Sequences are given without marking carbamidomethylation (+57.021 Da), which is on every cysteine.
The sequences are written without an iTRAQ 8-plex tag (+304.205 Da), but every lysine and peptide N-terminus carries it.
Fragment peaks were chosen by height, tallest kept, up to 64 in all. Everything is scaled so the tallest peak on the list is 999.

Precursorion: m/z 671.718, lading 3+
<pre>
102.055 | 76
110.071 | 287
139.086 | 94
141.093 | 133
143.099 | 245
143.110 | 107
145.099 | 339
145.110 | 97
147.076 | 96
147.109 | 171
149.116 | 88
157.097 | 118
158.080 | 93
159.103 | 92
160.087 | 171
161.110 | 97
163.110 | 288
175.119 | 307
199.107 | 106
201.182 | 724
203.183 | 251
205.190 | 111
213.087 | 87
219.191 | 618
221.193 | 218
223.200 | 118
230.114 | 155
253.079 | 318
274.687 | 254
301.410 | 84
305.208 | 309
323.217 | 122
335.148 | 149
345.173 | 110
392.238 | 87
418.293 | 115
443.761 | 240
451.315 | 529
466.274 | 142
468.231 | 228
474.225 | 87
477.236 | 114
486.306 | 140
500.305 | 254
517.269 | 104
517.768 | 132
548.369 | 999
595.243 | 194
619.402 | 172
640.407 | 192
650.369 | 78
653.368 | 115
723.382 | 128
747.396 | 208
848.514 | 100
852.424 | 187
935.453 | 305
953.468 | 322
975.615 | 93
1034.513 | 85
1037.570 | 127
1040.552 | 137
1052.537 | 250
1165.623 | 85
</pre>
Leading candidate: STTEETVITQAPK
Probability correct: 99%
Mods: only the fixed ones
Matched intensity: 28%
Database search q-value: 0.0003
Organism: Penaeus vannamei
Measured neutral mass: 2012.132 Da
Residues the ladder does not order: T2-E4, T9-Q10
Annotation:
451.315 → y1 +K
548.369 → y2 +P
274.687 → y2(2+)
619.402 → y3 +A
848.514 → y5 +TQ
392.238 → b1 +S
723.382 → b4 +TTE
852.424 → b5 +E
953.468 → b6 +T
1052.537 → b7 +V
1165.623 → b8 +I
935.453 → b6-H2O
1034.513 → b7-H2O
102.055 → imm. E

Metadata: Organism of origin: Penaeus vannamei. Experimental condition: material: hepatopancreas; treatment: white spot syndrome virus infection; time: 12 h post infection. Protease used: trypsin. Measured on Q Exactive HF.